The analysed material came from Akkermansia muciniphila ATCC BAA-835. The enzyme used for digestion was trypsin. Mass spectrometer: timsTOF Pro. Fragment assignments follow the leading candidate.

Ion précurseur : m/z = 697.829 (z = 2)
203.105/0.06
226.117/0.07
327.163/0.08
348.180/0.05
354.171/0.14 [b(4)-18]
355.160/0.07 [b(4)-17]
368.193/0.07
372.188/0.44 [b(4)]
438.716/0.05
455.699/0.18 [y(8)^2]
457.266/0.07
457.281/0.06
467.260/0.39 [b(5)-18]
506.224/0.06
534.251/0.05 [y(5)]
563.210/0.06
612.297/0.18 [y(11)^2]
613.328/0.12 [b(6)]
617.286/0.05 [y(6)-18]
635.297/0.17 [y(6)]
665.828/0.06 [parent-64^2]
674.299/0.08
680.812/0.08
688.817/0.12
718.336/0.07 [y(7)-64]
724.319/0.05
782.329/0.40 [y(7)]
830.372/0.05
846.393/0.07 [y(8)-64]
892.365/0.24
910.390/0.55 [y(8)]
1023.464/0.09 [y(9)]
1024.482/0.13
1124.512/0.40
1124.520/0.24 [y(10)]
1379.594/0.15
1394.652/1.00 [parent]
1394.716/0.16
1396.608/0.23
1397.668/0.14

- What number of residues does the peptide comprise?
  It has 13 residues.

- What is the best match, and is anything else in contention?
  GNVTIQM(ox)TDASNK
Est. probability: 99%
Other contenders: none

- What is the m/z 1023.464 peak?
  For m/z 1023.464, the assignment is y(9): the last 9 residues (IQMTDASNK), charge 1+.

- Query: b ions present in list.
  b4 and b6.

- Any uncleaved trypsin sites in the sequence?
  It has none.

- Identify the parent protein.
  Outer membrane autotransporter barrel domain protein (Amuc_0687, B2UPY9), residues 73 to 85.